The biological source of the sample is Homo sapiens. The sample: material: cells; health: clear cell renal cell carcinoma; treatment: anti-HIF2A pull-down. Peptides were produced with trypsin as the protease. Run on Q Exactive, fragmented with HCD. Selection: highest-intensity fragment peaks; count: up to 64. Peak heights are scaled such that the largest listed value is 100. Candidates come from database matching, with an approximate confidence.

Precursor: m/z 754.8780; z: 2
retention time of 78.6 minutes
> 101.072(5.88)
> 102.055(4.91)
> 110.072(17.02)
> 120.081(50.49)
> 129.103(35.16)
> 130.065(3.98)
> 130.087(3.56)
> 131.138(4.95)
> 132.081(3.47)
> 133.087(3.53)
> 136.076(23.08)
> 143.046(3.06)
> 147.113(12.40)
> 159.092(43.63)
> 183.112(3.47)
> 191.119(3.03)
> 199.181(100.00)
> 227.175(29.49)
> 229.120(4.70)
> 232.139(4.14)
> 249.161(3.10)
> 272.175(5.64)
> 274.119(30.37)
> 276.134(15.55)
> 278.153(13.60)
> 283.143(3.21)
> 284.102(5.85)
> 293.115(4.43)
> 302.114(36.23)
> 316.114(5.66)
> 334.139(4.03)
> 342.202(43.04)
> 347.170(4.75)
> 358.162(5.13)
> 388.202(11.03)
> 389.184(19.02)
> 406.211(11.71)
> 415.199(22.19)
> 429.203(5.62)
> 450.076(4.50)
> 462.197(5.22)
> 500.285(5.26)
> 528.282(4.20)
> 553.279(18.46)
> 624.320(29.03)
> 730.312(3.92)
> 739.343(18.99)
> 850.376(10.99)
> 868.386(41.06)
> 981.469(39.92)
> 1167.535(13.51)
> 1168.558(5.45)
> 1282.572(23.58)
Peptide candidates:
1. LLDWLEDAFQMK 99%
Modified residues: none
Calculated mass: 1507.7381 Da
Matched intensity: 85%
Taxon: Homo sapiens
Observed mass: 1507.741 Da
Stretches of unproven order: none
Interpreted peaks: y1 147.113; y2 278.153; y3 406.211; y4 553.279; y5 624.320; y6 739.343; y7 868.386; y8 981.469; y10 1282.572; b2 227.175; b3 342.202; b4 528.282; y1-H2O 129.103; y1-NH3 130.087; y3-H2O 388.202; y3-NH3 389.184; y7-H2O 850.376; a2 199.181; a4 500.285; internal-LD 229.120; internal-DW-CO 274.119; internal-FQ 276.134; internal-DW 302.114; internal-EDA 316.114; internal-DAF 334.139; internal-AFQ 347.170; internal-LED 358.162; internal-LDW 415.199; internal-DAFQ 462.197; Imm-Q 101.072; Imm-E 102.055; Imm-F 120.081; Imm-W 159.092